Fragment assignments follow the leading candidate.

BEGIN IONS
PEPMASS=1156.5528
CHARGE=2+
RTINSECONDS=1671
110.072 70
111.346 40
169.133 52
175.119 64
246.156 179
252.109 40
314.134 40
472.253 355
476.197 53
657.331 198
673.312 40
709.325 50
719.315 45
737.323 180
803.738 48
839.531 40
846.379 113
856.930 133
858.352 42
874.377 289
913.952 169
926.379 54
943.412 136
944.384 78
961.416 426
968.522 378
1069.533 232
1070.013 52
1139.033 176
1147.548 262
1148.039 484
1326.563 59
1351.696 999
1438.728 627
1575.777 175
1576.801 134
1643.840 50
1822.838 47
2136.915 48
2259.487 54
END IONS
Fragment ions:
  175.12 y1
  246.16 y2
  472.25 y4
  657.33 y6
  968.52 y9
  1351.70 y13
  1438.73 y14
  1575.78 y15
  856.93 y16^2
  913.95 y17^2
  1069.53 y20^2
  737.32 b7
  874.38 b8
  961.42 b9
  719.32 b7-18
  943.41 b9-18
  944.38 b9-17
  1326.56 b13-18
  1822.84 b18-18
  709.33 a7
  1147.55 p-18^2
  1148.04 p-17^2
  252.11 NH internal
  476.20 NHHS internal
  110.07 H immonium
Top candidate: SSPVN[+0.9840]NHHSPGQTPTLGQPEAR
Confidence: probable
Lower-ranked matches: SSPVNN[+0.9840]HHSPGQTPTLGQPEAR, outside chance
Same sequence; the site is what is uncertain.
Intensity explained: 85%
Order not shown by the fragments: P3-N5, P10-T13, P14-L16, G17-Q18, P19-E20

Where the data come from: Derived from Homo sapiens. The protease here was trypsin. Ions fragmented via HCD.